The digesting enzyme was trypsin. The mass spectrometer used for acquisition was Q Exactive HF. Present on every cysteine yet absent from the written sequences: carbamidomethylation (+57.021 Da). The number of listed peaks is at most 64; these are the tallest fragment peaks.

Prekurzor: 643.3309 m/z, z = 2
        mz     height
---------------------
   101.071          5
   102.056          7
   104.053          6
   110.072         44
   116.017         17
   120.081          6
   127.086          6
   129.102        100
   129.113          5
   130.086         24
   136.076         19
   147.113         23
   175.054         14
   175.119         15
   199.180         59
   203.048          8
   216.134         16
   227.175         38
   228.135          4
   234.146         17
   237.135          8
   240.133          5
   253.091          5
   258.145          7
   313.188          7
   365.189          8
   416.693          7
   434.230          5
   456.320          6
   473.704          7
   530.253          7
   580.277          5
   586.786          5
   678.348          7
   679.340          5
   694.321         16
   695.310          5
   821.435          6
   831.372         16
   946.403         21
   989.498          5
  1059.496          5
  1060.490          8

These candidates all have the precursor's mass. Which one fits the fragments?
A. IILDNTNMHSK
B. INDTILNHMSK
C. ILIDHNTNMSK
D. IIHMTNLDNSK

Candidate C: ILIDHNTNMSK. A count of matched b and y ions gives 9 for A, 5 for B, 12 for C and 6 for D.

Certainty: 0.99
Fragment annotation: 104.053 is immonium M, 110.072 is immonium H, 129.102 is y1-18, 130.086 is y1-17, 147.113 is y1, 199.180 is a2, 216.134 is y2-18, 227.175 is b2, 234.146 is y2, 253.091 is int(DH), 365.189 is y3, 473.704 is y8^2+, 530.253 is y9^2+, 580.277 is y5, 586.786 is y10^2+, 694.321 is y6, 831.372 is y7, 946.403 is y8, 1059.496 is y9